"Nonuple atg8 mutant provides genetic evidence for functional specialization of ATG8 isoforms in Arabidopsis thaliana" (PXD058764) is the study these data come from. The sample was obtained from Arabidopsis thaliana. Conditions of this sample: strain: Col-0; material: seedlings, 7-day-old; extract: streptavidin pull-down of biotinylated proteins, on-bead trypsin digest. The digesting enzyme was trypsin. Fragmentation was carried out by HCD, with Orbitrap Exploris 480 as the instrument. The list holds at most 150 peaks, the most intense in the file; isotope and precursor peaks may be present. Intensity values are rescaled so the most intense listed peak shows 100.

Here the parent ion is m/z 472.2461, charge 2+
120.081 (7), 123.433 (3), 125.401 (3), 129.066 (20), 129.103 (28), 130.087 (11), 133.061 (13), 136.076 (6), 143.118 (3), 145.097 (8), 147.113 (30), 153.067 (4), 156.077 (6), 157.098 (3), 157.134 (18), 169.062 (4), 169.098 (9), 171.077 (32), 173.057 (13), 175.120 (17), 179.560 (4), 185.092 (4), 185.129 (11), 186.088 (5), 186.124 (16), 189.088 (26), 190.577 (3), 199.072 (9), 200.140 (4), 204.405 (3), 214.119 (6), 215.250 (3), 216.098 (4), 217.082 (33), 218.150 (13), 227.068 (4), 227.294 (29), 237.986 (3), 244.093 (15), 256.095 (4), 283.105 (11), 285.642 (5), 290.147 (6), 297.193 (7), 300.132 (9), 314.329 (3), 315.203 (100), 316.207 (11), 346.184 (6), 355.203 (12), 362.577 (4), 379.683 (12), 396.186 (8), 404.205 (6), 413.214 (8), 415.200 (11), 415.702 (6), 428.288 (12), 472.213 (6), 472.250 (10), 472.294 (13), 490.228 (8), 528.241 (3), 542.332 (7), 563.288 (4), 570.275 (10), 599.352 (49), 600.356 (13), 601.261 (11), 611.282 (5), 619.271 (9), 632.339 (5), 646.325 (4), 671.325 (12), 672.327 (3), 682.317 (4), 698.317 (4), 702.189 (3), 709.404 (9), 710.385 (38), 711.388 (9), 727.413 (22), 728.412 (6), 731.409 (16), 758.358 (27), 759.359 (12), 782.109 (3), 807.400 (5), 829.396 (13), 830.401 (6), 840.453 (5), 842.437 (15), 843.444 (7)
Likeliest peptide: TDQGNLPAK (confidence 99%)
Mods: none
Elemental formula: C39H66N12O15
Calculated monoisotopic mass: 942.4771 Da
Error: +0.6 ppm
Share of listed intensity explained: 46%
Order not shown by the fragments: none
Peak assignments: 129.10 [y1-H2O+], 130.09 [y1-NH3+], 147.11 [y1+], 189.09 [a2+], 199.07 [b2-H2O+], 200.14 [y2-H2O+], 217.08 [b2+], 218.15 [y2+], 297.19 [y3-H2O+], 300.13 [int(QGN)], 315.20 [y3+], 316.21 [y3+ isotope], 413.21 [y8-NH3++], 428.29 [y4+], 472.25 [precursor++], 542.33 [y5+], 599.35 [y6+], 600.36 [y6+ isotope], 611.28 [b6-H2O+], 710.39 [y7-NH3+], 711.39 [y7-NH3+ isotope], 727.41 [y7+], 728.41 [y7+ isotope], 842.44 [y8+], 843.44 [y8+ isotope]